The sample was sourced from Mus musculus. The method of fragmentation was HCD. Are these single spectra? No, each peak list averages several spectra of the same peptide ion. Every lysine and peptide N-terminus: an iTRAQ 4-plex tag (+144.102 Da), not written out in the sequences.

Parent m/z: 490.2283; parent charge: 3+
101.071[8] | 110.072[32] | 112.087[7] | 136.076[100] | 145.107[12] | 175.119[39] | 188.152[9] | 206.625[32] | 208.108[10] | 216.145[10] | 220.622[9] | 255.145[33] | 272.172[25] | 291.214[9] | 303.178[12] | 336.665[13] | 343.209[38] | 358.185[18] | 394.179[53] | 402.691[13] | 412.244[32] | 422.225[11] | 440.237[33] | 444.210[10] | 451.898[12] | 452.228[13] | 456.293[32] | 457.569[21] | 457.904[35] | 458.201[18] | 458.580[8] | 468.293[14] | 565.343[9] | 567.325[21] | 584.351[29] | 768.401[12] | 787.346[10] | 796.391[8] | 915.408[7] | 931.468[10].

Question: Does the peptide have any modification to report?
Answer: Yes, this peptide has phosphorylation on S5.

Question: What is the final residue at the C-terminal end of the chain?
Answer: Arginine, written R.

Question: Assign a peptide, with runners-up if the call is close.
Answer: ASHYS(+79.97)DQLAPR, probability 99%

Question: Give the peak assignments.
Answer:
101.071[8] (Imm-Q) | 110.072[32] (Imm-H) | 112.087[7] (Imm-R-NH3) | 136.076[100] (Imm-Y) | 145.107[12] (tag ion) | 175.119[39] (y1) | 188.152[9] (a1) | 206.625[32] (?) | 208.108[10] (?) | 216.145[10] (b1) | 220.622[9] (b3 2+) | 255.145[33] (y2-NH3) | 272.172[25] (y2) | 291.214[9] (?) | 303.178[12] (b2) | 336.665[13] (b5-H3PO4 2+) | 343.209[38] (y3) | 358.185[18] (?) | 394.179[53] (b6-H3PO4 2+) | 402.691[13] (?) | 412.244[32] (a3) | 422.225[11] (b3-H2O) | 440.237[33] (b3) | 444.210[10] (?) | 451.898[12] (?) | 452.228[13] (?) | 456.293[32] (y4) | 457.569[21] (p-H3PO4 3+) | 457.904[35] (p-H3PO4 3+ isotope) | 458.201[18] (?) | 458.580[8] (?) | 468.293[14] (?) | 565.343[9] (?) | 567.325[21] (y5-NH3) | 584.351[29] (y5) | 768.401[12] (y7-H3PO4) | 787.346[10] (b6-H3PO4) | 796.391[8] (?) | 915.408[7] (b7-H3PO4) | 931.468[10] (y8-H3PO4).

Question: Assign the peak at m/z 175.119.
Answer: m/z 175.119, ion y1, the last residue (R), charge 1+.

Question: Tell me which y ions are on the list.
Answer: y1, y2, y3, y4 and y5.